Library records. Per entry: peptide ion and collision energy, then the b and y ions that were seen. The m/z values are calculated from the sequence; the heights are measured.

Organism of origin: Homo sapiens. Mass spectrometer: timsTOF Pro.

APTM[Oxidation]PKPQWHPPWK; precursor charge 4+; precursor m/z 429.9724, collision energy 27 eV
[264.152, 32] (y4++)
[333.192, 18] (y2)
[417.180, 10] (b4)
[425.722, 33] (y6++)
[430.245, 44] (y3)
[489.751, 32] (y7++)
[527.298, 100] (y4)
[538.277, 47] (y8++)
[602.325, 23] (y9++)
[650.851, 28] (y10++)
[664.357, 20] (y5)
[850.436, 10] (y6)
[978.494, 4] (y7)
[1075.547, 24] (y8)

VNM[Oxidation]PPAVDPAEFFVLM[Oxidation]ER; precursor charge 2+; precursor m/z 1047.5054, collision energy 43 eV
[361.154, 71] (b3)
[451.197, 20] (y3)
[458.207, 35] (b4)
[555.260, 34] (b5)
[564.281, 47] (y4)
[626.297, 34] (b6)
[663.349, 60] (y5)
[725.365, 100] (b7)
[810.418, 10] (y6)
[840.392, 46] (b8)
[957.486, 8] (y7)
[1137.525, 8] (b11)
[1254.619, 33] (y10)
[1284.593, 7] (b12)
[1369.646, 26] (y11)

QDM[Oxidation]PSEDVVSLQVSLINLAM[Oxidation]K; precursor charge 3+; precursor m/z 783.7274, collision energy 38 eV
[244.093, 71] (b2)
[365.185, 43] (y3)
[478.269, 54] (y4)
[488.181, 100] (b4)
[575.213, 14] (b5)
[592.312, 44] (y5)
[623.365, 46] (y11++)
[705.396, 63] (y6)
[818.480, 34] (y7)
[819.283, 94] (b7)
[905.512, 30] (y8)
[918.351, 64] (b8)
[1004.581, 14] (y9)
[1017.419, 51] (b9)
[1104.451, 16] (b10)
[1132.639, 43] (y10)

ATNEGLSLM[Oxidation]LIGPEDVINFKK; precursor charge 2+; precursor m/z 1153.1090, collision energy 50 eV
[275.208, 44] (y2)
[536.319, 100] (y4)
[586.283, 15] (b6)
[649.403, 81] (y5)
[673.315, 66] (b7)
[748.472, 34] (y6)
[786.399, 71] (b8)
[1089.594, 33] (y9)
[1146.615, 14] (y10)
[1159.603, 21] (b11)
[1259.699, 90] (y11)